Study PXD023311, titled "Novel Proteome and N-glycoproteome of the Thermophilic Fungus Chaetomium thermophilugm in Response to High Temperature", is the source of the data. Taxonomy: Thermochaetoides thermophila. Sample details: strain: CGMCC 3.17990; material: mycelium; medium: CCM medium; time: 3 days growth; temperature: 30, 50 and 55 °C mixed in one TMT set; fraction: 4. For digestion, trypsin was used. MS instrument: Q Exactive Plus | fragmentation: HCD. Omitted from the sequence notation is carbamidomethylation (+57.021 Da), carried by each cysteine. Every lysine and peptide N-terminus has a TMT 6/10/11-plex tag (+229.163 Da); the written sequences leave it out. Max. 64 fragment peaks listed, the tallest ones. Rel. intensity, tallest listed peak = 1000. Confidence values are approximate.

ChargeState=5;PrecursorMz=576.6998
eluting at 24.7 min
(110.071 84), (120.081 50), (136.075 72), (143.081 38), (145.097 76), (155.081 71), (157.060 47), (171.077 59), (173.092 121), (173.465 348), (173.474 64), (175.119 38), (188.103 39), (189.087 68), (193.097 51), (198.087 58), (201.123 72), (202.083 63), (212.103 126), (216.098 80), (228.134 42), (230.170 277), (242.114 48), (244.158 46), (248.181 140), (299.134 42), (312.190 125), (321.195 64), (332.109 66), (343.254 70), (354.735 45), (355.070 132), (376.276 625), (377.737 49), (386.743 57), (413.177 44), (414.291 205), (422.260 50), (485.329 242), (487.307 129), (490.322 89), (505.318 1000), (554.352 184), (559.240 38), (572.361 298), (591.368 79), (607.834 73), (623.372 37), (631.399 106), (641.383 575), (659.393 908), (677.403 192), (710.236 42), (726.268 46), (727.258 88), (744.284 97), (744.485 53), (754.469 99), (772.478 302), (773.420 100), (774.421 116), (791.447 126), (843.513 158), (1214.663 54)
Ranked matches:
- LAASSLATSSNPNSNTDDLNTAEK (0.90)
Mods: only the fixed ones; Formula: C113[13C]8H201N31[15N]2O47; Share of listed intensity explained: 76%; Bond coverage: 11 of 23; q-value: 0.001; Protein match: GST N-terminal domain-containing protein (CTHT_0051910, G0SDI5); Taxon: Chaetomium thermophilum
Identified fragments: y2 at 505.318 | b5 at 659.393 | y1 at 376.276 | b5-H2O at 641.383 | b6 at 772.478 | b4 at 572.361 | intact tag at 230.170 | b3 at 485.329 | b2 at 414.291 | y4 at 677.403 | b4-H2O at 554.352 | b7 at 843.513 | y2-H2O at 487.307 | y5 at 791.447 | internal-NP at 212.103 | internal-AT at 173.092 | y5-NH3 at 774.421 | a5 at 631.399 | b6-H2O at 754.469 | internal-NT at 216.098 | internal-AT-CO at 145.097 | internal-SL at 201.123 | internal-AT-H2O at 155.081 | b1 at 343.254 | internal-TS at 189.087 | internal-TDD at 332.109 | internal-SN at 202.083 | internal-TS-H2O at 171.077 | internal-NT-H2O at 198.087 | b11-H2O at 1214.663 | a6 at 744.485 | y2-H2O(2+) at 244.158 | internal-SNPN at 413.177 | internal-SNP at 299.134 | internal-LN at 228.134 | internal-NT-CO at 188.103 | internal-AA at 143.081